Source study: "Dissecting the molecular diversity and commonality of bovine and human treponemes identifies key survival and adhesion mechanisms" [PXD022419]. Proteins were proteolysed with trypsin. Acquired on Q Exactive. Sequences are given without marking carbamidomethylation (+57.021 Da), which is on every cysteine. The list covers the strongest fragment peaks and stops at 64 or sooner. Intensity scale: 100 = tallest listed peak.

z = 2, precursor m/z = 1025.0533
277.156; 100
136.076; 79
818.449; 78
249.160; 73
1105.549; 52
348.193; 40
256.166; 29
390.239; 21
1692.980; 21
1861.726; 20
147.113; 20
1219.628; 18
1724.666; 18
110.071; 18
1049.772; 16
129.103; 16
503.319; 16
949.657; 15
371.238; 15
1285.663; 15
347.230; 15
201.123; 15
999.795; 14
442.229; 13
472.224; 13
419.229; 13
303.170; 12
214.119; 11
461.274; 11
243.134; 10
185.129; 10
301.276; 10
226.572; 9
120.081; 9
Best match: LYIAAADLISAEPMSGVTVK, fairly high
Elemental formula: C92H153N21O29S; Theoretical neutral mass: 2048.0864 Da; Mass error: +2.8 ppm; Share of listed intensity explained: 72%; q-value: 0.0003; Observed mass: 2048.092 Da; Residues whose order the peaks leave open: L1-Y2, A5-I9, S10-E12, P13-S15, G16-V17, T18-V19
Marked peaks: 129.103 [y1-H2O], 136.076 [imm Y], 147.113 [y1], 185.129 [int. IA], 201.123 [int. IS], 214.119 [int. AAA], 249.160 [a2], 256.166 [int. IAA], 277.156 [b2], 347.230 [y3], 348.193 [int. YIA], 390.239 [b3], 419.229 [int. YIAA], 461.274 [b4], 472.224 [int. PMSGV], 503.319 [y5], 818.449 [y8], 1105.549 [y11]